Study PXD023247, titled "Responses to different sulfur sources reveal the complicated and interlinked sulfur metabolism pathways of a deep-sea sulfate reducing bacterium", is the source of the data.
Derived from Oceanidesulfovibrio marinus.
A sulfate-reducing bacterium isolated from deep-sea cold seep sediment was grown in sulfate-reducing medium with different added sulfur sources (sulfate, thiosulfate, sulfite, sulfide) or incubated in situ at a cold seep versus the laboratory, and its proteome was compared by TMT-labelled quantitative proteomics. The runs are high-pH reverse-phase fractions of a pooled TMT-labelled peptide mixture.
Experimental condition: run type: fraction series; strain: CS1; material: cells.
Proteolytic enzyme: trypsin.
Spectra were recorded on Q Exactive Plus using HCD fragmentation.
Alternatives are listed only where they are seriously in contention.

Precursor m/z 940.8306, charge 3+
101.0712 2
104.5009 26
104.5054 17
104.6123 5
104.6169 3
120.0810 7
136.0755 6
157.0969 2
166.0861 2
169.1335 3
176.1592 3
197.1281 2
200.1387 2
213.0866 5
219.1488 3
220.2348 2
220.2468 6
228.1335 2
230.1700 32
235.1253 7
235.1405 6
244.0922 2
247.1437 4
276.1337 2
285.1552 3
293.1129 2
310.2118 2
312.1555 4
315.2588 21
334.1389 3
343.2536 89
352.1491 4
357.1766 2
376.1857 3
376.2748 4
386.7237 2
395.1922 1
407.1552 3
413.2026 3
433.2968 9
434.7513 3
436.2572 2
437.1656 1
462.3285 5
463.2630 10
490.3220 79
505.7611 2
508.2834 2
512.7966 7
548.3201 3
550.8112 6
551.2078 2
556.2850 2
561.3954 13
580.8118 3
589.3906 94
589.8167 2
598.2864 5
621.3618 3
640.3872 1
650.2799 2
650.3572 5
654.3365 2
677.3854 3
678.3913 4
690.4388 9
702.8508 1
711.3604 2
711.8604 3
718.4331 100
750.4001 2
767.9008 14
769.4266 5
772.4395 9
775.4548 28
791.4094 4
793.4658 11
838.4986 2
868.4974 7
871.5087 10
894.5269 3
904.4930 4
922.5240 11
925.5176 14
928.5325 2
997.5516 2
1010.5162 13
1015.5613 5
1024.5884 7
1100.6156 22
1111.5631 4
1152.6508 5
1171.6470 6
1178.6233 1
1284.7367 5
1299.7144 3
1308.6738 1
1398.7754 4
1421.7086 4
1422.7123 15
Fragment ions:
376.2748,y1
621.3618,y3
750.4001,y4
1010.5162,y6
505.7611,y6^2
1111.5631,y7
556.2850,y7^2
1422.7123,y10
711.8604,y10^2
640.3872,b4
769.4266,b5
868.4974,b6
925.5176,b7
1024.5884,b8
1152.6508,b9
1299.7144,b10
1398.7754,b11
702.8508,y10-H2O^2
101.0712,imm(Q)
120.0810,imm(F)
136.0755,imm(Y)
230.1700,intact tag
Best hit: [TMT6plex]-PALEEVGVQFVPDVTPYENMK[TMT6plex]
Confidence: 0.90
Mods: a TMT 6/10/11-plex tag on the N-terminus and a TMT 6/10/11-plex tag on K21
Chemical formula: C123[13C]8H204N26[15N]2O38S
Calculated mass: 2819.4821 Da
Mass error: -4.3 ppm
Cleavages seen: 13 of 20
Order not shown by the fragments: P1-E4, P12-V14, P16-Y17, N19-M20